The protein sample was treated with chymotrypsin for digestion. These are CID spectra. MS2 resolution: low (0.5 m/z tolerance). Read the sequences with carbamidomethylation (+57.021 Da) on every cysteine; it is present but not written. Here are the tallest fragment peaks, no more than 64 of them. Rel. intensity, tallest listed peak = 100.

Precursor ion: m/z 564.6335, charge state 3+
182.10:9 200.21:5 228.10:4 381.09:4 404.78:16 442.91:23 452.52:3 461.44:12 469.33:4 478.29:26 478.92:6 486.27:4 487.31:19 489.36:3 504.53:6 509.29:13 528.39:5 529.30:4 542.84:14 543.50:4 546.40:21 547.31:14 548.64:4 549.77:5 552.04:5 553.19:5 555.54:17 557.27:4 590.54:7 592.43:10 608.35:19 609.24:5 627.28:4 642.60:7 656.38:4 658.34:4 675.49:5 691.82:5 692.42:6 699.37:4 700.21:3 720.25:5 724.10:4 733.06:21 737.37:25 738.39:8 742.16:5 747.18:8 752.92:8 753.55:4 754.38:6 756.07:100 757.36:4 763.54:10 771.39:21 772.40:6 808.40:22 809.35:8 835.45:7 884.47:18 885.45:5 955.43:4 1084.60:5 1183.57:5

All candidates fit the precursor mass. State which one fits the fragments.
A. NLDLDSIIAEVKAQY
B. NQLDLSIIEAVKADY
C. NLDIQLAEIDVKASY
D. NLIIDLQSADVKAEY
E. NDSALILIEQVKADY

A: NLDLDSIIAEVKAQY.

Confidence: confident
Identified fragments: {"y1": 182.10, "a2": 200.21, "b2": 228.10, "y3": 381.09, "y7²⁺": 404.78, "b8²⁺": 442.91, "y8²⁺": 461.44, "b9-H2O²⁺": 469.33, "b9²⁺": 478.29, "y4": 509.29, "b10²⁺": 542.84, "b11²⁺": 592.43, "y5": 608.35, "y5 M+1": 609.24, "b12²⁺": 656.38, "b6": 658.34, "y12²⁺": 675.49, "b13²⁺": 691.82, "y13²⁺": 733.06, "y6": 737.37, "y6 M+1": 738.39, "b14-H2O²⁺": 747.18, "b7-NH3": 754.38, "b14²⁺": 756.07, "b7": 771.39, "b7 M+1": 772.40, "y7": 808.40, "y7 M+1": 809.35, "b8": 884.47, "b8 M+1": 885.45, "b9": 955.43, "b10": 1084.60, "b11": 1183.57}